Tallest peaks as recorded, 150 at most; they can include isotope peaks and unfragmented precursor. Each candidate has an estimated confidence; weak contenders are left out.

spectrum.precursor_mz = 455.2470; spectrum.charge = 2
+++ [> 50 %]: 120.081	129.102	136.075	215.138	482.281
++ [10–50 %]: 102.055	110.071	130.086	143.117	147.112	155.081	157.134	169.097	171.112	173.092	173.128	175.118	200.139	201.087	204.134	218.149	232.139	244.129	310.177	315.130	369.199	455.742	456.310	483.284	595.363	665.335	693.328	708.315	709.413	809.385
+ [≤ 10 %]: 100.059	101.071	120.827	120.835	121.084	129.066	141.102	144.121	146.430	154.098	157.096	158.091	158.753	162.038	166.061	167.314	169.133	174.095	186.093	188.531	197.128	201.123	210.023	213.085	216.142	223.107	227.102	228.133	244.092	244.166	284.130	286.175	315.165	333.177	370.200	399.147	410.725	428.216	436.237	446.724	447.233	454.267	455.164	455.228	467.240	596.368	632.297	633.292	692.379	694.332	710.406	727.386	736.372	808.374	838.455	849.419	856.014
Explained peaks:
* 175.118 = y1+ +R
* 232.139 = y2+ +G
* 369.199 = y3+ +H
* 482.281 = y4+ +L
* 595.363 = y5+ +L
* 709.413 = y6+ +N
* 838.455 = y7+ +E
* 201.087 = b2+ +AE
* 315.130 = b3+ +N
* 428.216 = b4+ +L
* 158.091 = y1-NH3+
* 692.379 = y6-NH3+
* 410.725 = y7-H2O++
* 173.092 = a2+
* 102.055 = imm(E)
* 110.071 = imm(H)
* 174.095 = a2+ M+1
* 370.200 = y3+ M+1
* 483.284 = y4+ M+1
* 596.368 = y5+ M+1
Leading candidate: AENLLHGR, 99%
Calculated mass: 908.4828 Da | Precursor mass error: -3.7 ppm | Intensity explained: 30% | Cleavages seen: 7 of 7 | Precursor neutral mass: 908.479 Da

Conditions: enzyme=trypsin. The instrument used was Q Exactive.